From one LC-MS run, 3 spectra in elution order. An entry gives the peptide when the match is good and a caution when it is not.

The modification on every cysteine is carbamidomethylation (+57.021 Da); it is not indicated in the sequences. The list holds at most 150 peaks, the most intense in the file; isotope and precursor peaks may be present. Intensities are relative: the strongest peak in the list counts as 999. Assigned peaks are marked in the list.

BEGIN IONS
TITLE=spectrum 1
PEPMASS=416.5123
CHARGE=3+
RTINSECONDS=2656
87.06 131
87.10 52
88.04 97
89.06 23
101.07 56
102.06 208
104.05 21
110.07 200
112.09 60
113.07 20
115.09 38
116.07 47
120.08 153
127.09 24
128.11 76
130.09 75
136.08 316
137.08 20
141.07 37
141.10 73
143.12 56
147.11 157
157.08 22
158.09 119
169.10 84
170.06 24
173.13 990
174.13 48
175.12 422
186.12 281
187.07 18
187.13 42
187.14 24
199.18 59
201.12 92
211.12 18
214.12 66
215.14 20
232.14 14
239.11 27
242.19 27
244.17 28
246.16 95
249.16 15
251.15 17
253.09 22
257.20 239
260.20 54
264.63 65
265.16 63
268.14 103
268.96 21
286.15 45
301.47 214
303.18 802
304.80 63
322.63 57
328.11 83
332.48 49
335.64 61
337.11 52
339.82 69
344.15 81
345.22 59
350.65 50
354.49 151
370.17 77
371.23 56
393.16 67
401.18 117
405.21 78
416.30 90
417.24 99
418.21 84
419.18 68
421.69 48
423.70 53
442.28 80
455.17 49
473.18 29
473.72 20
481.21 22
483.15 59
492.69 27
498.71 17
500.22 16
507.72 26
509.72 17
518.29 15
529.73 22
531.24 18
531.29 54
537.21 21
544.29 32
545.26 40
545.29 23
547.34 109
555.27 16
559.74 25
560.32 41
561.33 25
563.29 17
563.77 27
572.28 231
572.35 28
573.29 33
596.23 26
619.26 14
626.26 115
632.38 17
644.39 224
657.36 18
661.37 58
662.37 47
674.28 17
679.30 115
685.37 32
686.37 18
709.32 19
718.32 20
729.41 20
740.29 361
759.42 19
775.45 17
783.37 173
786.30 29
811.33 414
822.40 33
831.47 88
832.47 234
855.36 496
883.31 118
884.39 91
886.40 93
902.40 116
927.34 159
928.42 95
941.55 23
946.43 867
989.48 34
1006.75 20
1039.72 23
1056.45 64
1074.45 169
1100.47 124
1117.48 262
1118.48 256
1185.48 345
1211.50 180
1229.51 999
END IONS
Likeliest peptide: unassigned
Precursor neutral mass: 1246.515 Da

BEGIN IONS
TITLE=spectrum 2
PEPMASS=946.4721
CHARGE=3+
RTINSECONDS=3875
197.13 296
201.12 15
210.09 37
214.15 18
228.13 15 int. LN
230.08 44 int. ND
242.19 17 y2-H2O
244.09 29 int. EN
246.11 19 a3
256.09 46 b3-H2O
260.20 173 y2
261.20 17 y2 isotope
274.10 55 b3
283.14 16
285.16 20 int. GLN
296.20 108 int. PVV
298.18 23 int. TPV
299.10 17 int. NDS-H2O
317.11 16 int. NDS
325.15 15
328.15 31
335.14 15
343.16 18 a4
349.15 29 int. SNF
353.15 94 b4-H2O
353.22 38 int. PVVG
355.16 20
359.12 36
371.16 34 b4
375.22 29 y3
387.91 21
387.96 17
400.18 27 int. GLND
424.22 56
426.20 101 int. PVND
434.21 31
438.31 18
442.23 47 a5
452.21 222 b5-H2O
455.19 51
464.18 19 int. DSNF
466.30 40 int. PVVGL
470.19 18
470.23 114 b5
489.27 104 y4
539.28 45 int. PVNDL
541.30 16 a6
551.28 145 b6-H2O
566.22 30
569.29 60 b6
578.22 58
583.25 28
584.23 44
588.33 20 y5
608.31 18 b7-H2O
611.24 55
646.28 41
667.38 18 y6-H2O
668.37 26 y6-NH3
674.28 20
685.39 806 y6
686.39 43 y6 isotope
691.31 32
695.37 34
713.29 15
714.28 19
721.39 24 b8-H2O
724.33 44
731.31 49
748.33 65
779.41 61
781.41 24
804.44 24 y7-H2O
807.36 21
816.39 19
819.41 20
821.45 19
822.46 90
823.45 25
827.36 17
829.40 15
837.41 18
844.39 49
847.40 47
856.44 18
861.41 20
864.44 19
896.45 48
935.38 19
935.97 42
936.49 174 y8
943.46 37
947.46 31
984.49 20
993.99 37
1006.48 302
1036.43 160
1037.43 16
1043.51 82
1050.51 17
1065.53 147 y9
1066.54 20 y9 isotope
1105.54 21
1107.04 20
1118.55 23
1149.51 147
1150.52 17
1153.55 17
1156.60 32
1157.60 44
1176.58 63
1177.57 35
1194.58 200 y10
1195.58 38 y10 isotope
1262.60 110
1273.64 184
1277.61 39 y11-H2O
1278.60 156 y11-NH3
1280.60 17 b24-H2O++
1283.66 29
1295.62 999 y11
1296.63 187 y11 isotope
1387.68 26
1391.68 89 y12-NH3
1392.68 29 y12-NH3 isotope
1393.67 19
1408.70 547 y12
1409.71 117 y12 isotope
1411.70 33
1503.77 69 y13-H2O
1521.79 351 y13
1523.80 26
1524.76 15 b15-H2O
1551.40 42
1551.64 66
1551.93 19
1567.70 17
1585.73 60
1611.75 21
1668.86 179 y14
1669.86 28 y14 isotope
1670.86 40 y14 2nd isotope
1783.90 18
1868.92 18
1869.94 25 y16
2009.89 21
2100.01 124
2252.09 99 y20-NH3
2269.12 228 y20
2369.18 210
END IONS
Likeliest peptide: N[Deamidated]GTPVVGLNDSNFLITEENHPVNDLK
Confidence: confident
Modifications: deamidation on N1; Precursor error: +2.3 ppm; Cleavages seen: 17 of 25; Protein: Tetratricopeptide repeat protein (FUT82_11740, A0A0B7H223); Precursor neutral mass: 2836.394 Da

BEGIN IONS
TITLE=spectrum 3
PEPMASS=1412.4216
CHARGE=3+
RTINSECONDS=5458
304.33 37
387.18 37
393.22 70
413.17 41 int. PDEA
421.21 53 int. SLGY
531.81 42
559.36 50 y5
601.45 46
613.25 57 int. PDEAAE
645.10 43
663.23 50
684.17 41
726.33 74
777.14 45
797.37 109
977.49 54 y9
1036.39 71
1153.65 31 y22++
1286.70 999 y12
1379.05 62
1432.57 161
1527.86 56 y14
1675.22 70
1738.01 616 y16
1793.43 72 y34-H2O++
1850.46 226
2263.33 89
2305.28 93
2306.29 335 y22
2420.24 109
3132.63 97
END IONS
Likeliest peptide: ISLGYPDEAAELAILQEDPAASELPLLKPLVSESDILASR with an M+1 precursor
Confidence: possible
Precursor neutral mass: 4234.243 Da (M+1 peak)

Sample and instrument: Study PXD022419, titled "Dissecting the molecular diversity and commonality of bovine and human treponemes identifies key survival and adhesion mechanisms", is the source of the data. Sample conditions: organism: Treponema phagedenis; material: cell pellet. Peptides were generated by digestion with trypsin. Data were collected on Q Exactive.